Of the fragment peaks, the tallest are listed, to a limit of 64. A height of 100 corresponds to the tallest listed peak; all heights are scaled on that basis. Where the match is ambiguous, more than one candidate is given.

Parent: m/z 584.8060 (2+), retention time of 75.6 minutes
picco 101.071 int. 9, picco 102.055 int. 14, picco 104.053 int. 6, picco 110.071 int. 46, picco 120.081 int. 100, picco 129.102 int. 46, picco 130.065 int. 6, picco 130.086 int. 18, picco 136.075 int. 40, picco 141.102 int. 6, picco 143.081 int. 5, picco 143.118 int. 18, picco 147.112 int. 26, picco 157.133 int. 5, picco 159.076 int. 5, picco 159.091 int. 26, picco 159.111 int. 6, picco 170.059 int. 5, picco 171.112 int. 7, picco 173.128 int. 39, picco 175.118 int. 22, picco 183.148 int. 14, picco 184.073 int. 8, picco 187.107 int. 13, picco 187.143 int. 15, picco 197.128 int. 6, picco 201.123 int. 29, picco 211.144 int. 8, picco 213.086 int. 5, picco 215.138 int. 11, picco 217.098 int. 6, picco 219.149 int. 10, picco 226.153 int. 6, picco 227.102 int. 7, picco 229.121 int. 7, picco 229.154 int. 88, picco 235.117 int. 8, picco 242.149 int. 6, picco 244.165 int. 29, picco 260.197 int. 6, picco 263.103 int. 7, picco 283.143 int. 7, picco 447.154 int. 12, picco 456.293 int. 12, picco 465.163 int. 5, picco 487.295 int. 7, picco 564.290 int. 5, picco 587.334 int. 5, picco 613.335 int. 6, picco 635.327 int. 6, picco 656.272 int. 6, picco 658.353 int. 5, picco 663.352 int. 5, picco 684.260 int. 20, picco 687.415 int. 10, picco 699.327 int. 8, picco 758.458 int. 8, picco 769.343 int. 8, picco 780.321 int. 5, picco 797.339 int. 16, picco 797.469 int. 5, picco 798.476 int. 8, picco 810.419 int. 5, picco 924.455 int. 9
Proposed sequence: SIFYWIDPK
Confidence: 99%
Mods: none
Molecular formula: C59H81N11O14
Monoisotopic mass: 1167.5964 Da
Share of listed intensity explained: 40%
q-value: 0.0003
Source protein: Phosphatidylserine synthase (Pss, Q9VPD3)
Order taken from the database: S1-I2, F3-Y4, W5-I6
Ions assigned:
y1	147.112
y2	244.165
y5	658.353
b2	201.123
b6	810.419
y1-H2O	129.102
y1-NH3	130.086
y2-H2O	226.153
a2	173.128
imm. F	120.081
imm. Y	136.075
imm. W	159.091

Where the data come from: Species of origin: Drosophila melanogaster. The digesting enzyme was trypsin. Spectra were recorded on Q Exactive using HCD fragmentation.